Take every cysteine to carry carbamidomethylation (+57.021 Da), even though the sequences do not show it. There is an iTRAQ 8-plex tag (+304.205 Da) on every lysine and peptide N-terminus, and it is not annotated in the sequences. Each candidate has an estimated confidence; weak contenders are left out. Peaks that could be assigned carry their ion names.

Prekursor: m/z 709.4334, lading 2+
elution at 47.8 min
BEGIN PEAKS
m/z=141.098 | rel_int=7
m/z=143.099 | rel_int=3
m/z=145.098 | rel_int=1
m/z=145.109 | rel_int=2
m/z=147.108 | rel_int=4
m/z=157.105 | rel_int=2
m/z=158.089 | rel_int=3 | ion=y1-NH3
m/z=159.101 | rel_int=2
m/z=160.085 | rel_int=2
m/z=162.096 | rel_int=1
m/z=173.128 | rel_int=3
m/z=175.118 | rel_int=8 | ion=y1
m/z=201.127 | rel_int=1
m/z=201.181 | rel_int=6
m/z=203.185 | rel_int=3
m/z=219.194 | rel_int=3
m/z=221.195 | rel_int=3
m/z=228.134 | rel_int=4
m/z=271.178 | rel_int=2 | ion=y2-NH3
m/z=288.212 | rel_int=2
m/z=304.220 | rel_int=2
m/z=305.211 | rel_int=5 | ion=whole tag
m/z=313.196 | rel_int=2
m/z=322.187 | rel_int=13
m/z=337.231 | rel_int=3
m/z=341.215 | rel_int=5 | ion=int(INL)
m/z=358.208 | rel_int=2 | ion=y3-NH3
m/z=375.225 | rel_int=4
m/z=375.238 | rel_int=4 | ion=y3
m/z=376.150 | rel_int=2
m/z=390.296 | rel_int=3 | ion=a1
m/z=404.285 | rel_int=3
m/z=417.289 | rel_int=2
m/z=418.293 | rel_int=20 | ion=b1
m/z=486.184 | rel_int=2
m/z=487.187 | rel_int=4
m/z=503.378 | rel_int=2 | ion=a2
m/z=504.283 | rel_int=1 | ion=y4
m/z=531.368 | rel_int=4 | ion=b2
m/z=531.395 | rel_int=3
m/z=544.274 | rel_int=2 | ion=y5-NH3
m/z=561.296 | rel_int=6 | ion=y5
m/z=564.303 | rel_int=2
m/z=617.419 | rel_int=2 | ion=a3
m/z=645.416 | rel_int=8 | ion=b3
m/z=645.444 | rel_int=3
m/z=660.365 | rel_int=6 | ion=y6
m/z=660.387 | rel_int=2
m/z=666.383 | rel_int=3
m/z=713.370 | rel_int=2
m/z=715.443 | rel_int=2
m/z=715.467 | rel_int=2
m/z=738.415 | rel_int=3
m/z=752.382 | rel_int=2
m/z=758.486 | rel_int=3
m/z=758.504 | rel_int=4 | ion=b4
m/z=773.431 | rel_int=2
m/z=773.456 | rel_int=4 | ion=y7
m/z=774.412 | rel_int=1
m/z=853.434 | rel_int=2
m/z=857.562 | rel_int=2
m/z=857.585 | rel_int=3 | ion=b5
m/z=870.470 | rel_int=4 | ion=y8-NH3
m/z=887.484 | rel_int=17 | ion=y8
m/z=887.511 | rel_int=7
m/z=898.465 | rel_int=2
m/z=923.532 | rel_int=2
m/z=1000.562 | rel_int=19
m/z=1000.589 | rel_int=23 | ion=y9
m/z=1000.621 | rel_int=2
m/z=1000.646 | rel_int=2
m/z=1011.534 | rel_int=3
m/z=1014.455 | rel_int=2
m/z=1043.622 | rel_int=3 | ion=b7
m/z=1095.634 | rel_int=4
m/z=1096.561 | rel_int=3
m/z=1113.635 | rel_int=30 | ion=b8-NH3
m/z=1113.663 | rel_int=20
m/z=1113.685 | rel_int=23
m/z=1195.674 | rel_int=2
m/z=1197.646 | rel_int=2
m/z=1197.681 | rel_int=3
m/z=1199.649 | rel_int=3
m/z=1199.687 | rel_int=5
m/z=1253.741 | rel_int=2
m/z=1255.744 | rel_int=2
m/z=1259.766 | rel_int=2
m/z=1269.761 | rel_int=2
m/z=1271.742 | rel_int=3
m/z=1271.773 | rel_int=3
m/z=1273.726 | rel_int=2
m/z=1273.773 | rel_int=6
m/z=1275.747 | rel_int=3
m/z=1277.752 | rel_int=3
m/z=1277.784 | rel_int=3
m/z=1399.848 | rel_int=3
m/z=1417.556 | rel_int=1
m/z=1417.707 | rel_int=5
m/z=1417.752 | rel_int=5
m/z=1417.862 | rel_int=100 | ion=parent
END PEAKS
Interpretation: LINLVGESLR - almost certain, 99%
PTMs: only the fixed ones; Elemental formula: C56[13C]7H112N17[15N]O18; Error: -6.0 ppm; Cleavages seen: 8 of 9; Source protein: Large proline-rich protein BAG6 (Bag6, Q9Z1R2); Residues: 323-332; Observed mass: 1416.852 Da; Order not shown by the fragments: S8-L9

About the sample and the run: Sample source (organism): Mus musculus. Conditions of this sample: material: cultured fibroblast cells; time: 24 h treatment; medium: DMEM with 10% fetal bovine serum; mixed in run: normal NIH-3T3 and Ras-transformed NIH-3T3 cells treated with vehicle (DMSO), geldanamycin, PU-H71 or pochoxime A. Digested with trypsin. The spectra were recorded on TripleTOF 5600.